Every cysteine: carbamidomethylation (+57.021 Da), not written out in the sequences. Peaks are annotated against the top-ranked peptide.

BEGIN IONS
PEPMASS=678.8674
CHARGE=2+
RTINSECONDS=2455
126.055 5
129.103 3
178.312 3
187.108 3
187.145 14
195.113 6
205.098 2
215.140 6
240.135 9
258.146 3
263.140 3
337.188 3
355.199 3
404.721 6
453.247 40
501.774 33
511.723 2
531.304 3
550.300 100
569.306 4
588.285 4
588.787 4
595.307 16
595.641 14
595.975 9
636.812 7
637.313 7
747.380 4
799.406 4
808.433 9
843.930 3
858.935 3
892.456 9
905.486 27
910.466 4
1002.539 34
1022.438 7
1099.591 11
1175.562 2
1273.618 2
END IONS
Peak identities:
187.11	y2 +PA
569.31	y5 +PRE
808.43	y8 +PAA
404.72	y8^2
905.49	y9 +P
453.25	y9^2
1002.54	y10 +P
501.77	y10^2
1099.59	y11 +P
550.30	y11^2
258.15	b3 +GSL
355.20	b4 +P
240.14	b3-18
337.19	b4-18
195.11	int PP
Candidates, best first:
1. GSLPPPPAAPREPA (90%)
Share of listed intensity explained: 67% | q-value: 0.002 | Protein match: Lysosomal alpha-glucosidase (GAA, P10253) | Species: Homo sapiens | Neutral mass: 1355.720 Da | Cleavage: one end was not made by the enzyme

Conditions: Derived from Homo sapiens. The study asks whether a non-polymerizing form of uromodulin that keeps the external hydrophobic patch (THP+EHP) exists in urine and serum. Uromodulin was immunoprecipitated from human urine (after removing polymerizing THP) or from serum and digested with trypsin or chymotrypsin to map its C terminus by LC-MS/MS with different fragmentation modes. The sample: method: Orbitrap Fusion Lumos, chymotrypsin digest, EThcD. The protein sample was treated with chymotrypsin for digestion. The experiment used HCD for fragmentation.